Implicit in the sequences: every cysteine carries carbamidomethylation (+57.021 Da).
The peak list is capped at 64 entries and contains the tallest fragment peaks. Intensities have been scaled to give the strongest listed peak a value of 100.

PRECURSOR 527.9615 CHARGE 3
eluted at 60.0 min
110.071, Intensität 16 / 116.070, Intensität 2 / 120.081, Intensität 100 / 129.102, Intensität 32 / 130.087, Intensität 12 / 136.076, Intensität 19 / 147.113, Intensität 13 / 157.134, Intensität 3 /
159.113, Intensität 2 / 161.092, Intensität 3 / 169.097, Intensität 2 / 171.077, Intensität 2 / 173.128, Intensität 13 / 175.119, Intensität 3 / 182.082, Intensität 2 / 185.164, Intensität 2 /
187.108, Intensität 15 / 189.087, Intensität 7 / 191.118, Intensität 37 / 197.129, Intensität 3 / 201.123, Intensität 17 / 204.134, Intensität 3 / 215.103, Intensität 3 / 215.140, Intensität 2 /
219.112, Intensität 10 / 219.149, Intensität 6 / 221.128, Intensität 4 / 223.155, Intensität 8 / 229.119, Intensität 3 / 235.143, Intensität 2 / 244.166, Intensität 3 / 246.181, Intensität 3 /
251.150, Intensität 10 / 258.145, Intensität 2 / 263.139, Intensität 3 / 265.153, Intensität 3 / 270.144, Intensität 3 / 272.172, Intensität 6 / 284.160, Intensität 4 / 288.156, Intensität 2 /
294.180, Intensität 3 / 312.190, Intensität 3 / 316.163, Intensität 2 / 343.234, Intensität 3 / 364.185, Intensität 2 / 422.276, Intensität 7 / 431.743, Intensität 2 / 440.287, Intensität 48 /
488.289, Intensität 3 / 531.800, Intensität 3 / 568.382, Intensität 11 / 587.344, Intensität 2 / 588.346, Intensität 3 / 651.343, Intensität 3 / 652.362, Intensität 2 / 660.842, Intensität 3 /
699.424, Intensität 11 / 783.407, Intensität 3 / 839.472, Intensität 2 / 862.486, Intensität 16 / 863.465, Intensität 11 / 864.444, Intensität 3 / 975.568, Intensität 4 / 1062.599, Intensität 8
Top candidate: AFTSLSLYMKPPVK, almost certain
Mods: none
Elemental formula: C75H120N16O19S
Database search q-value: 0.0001
Organism: Homo sapiens
Precursor neutral mass: 1580.863 Da
Residues the ladder does not order: A1-F2, T3-S4
Labelled peaks:
imm(F)	120.081
y4	440.287
a2	191.118
y1-H2O	129.102
imm(Y)	136.076
internal-SL	201.123
y7	862.486
y1	147.113
internal-SL-CO	173.128
y1-NH3	130.087
y6	699.424
y5	568.382
b2	219.112
y9	1062.599
y4-H2O	422.276
internal-TS	189.087
y8	975.568
internal-TS-CO	161.092
y9(2+)	531.800
internal-SLS-H2O	270.144
y8(2+)	488.289
y10(2+)	588.346
internal-PPV	294.180
y3	343.234
internal-PV	197.129
y2	246.181
internal-SLY	364.185
internal-TS-H2O	171.077
y7(2+)	431.743
internal-SLS	288.156

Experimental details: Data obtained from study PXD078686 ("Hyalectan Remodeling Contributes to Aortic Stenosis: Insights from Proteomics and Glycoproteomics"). Origin (species): Homo sapiens. The sample: material: aortic valve leaflet; extract: 4 M guanidine hydrochloride extract (core matrisome), deglycosylated. The protein sample was treated with trypsin for digestion. These are HCD spectra acquired on Q Exactive HF.